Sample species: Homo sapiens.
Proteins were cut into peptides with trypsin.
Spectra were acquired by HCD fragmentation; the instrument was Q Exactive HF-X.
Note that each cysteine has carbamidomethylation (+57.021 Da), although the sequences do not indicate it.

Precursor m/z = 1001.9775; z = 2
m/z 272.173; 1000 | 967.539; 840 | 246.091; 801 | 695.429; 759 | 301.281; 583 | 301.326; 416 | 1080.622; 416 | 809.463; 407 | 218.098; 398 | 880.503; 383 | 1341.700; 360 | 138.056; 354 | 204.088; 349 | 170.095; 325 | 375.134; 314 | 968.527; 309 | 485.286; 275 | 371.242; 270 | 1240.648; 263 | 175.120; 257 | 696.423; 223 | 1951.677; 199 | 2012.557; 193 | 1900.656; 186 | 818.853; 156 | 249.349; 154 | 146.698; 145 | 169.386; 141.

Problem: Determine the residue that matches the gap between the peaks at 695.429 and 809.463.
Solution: The difference is 114.034, which corresponds to asparagine (N), residue mass 114.043.

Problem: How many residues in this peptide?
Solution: Length: 18 residues.

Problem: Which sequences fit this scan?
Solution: NMETGETCISANPLNVPR
ID confidence: 99%

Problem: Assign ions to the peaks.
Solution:
y1 175.120
y2 272.173
y3 371.242
y4 485.286
y6 695.429
y7 809.463
y8 880.503
y9 967.539
y10 1080.622
y11 1240.648
y12 1341.700
b2 246.091
b3 375.134
a2 218.098

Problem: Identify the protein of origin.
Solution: Collagen alpha-1(III) chain (COL3A1, P02461), residues 1295 to 1312.

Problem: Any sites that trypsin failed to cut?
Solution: Missed cleavages: none.

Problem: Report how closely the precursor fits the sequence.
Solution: Calc. m/z 1001.9697, error +7.8 ppm.